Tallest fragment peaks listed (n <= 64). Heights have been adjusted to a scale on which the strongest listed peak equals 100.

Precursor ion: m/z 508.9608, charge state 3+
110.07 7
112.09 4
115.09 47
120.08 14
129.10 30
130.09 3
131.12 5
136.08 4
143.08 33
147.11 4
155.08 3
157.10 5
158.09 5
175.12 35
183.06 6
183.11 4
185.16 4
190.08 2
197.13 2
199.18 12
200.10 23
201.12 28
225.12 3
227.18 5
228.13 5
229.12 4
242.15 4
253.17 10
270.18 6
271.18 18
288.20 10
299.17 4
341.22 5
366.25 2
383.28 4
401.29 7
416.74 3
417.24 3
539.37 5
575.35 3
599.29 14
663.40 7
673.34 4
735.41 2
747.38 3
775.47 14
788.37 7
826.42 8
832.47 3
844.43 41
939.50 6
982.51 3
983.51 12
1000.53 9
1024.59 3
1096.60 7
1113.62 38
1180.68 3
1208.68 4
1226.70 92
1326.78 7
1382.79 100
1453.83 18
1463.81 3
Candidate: AAGVLLRPGC[Carbamidomethyl]ELLR, confident, 99%
Modified residues: carbamidomethylation on C10; Formula: C66H117N21O18S; Intensity explained: 75%; Measured neutral mass: 1523.861 Da; Order not shown by the fragments: G9-E11
Fragment ions:
175.12 y1 +R
288.20 y2 +L
401.29 y3 +L
747.38 y6 +GC[Carbamidomethyl]E
844.43 y7 +P
1000.53 y8 +R
1113.62 y9 +L
1226.70 y10 +L
1382.79 y12 +GV
1453.83 y13 +A
143.08 b2 +AA
200.10 b3 +G
299.17 b4 +V
158.09 y1-NH3
271.18 y2-NH3
383.28 y3-H2O
826.42 y7-H2O
983.51 y8-NH3
1096.60 y9-NH3
1208.68 y10-H2O
115.09 a2
129.10 internal GV-CO
155.08 internal PG
157.10 internal GV
199.18 internal LL-CO
227.18 internal LL
228.13 internal AGV
270.18 internal GVL
341.22 internal AGVL
112.09 imm R-NH3

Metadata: Species in the dataset: Spodoptera frugiperda and Trichoplusia ni. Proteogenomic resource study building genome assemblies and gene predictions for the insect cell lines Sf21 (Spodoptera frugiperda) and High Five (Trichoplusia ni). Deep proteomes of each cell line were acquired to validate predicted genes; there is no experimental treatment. Recorded for this sample: strain: Sf21; material: cells; extract: tryptic peptides, high pH reversed-phase prefractionated; method: MaxQuant Andromeda peak list, HCD FTMS. Proteolysis: trypsin. Multiply charged fragments may be listed at their singly charged m/z, since the data were charge-deconvoluted.